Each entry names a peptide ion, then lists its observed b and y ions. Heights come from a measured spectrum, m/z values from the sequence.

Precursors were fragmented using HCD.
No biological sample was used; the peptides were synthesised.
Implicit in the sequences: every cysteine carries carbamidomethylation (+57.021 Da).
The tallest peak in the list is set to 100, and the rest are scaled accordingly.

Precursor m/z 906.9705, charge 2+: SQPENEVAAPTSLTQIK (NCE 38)
peak 147.113 9 <y1>
peak 216.098 37 <b2>
peak 260.197 15 <y2>
peak 313.151 9 <b3>
peak 388.255 14 <y3>
peak 442.193 25 <b4>
peak 489.303 45 <y4>
peak 602.387 10 <y5>
peak 685.279 2 <b6>
peak 689.419 16 <y6>
peak 790.467 5 <y7>
peak 887.520 100 <y8>
peak 958.557 37 <y9>
peak 1029.594 49 <y10>
peak 1128.662 18 <y11>
peak 1257.705 5 <y12>
peak 1371.748 5 <y13>

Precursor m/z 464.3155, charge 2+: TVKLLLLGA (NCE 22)
peak 147.076 100 <y2>
peak 201.123 25 <b2>
peak 260.160 28 <y3>
peak 329.218 2 <b3>
peak 334.739 5 <b6(2+)>
peak 373.245 11 <y4>
peak 391.281 11 <b7(2+)>
peak 419.792 14 <b8(2+)>
peak 442.302 6 <b4>
peak 486.329 3 <y5>
peak 555.386 18 <b5>
peak 599.413 3 <y6>
peak 668.471 67 <b6>
peak 727.508 58 <y7>
peak 781.555 71 <b7>
peak 826.576 2 <y8>
peak 838.576 9 <b8>

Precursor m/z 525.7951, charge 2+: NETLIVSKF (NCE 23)
peak 166.086 27 <y1>
peak 244.093 89 <b2>
peak 294.181 13 <y2>
peak 345.140 23 <b3>
peak 381.213 37 <y3>
peak 404.252 2 <y7(2+)>
peak 443.256 18 <b8(2+)>
peak 458.225 22 <b4>
peak 468.774 3 <y8(2+)>
peak 480.282 57 <y4>
peak 571.309 25 <b5>
peak 593.366 58 <y5>
peak 670.377 18 <b6>
peak 706.450 40 <y6>
peak 757.409 9 <b7>
peak 807.497 100 <y7>
peak 885.504 9 <b8>
peak 936.540 4 <y8>

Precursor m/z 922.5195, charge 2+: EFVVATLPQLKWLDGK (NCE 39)
peak 147.113 4 <y1>
peak 204.134 18 <y2>
peak 277.118 100 <b2>
peak 319.161 16 <y3>
peak 376.187 38 <b3>
peak 432.245 10 <y4>
peak 475.255 5 <b4>
peak 542.811 4 <y9(2+)>
peak 546.292 2 <b5>
peak 618.325 25 <y5>
peak 746.420 13 <y6>
peak 859.504 10 <y7>
peak 987.562 2 <y8>
peak 1084.615 24 <y9>
peak 1197.699 2 <y10>
peak 1298.747 3 <y11>
peak 1369.784 3 <y12>
peak 1468.852 1 <y13>

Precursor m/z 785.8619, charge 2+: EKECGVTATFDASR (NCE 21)
peak 175.119 9 <y1>
peak 258.145 12 <b2>
peak 262.151 8 <y2>
peak 333.188 47 <y3>
peak 387.187 28 <b3>
peak 448.215 8 <y4>
peak 547.218 13 <b4>
peak 595.283 13 <y5>
peak 657.293 11 <y12(2+)>
peak 696.331 25 <y6>
peak 703.308 34 <b6>
peak 721.341 33 <y13(2+)>
peak 767.368 40 <y7>
peak 804.356 12 <b7>
peak 868.416 100 <y8>
peak 875.393 18 <b8>
peak 967.484 15 <y9>
peak 1024.506 44 <y10>
peak 1123.509 10 <b10>
peak 1184.536 39 <y11>
peak 1238.536 30 <b11>
peak 1313.579 69 <y12>

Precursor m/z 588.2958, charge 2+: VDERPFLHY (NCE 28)
peak 182.081 6 <y1>
peak 215.103 3 <b2>
peak 319.140 38 <y2>
peak 416.727 4 <y6(2+)>
peak 429.229 2 <b7(2+)>
peak 432.224 3 <y3>
peak 481.248 100 <y7(2+)>
peak 497.759 53 <b8(2+)>
peak 500.246 6 <b4>
peak 538.762 4 <y8(2+)>
peak 579.293 9 <y4>
peak 676.345 7 <y5>
peak 744.367 11 <b6>
peak 832.446 2 <y6>
peak 857.452 94 <b7>
peak 961.489 3 <y7>
peak 994.510 5 <b8>
peak 1076.516 5 <y8>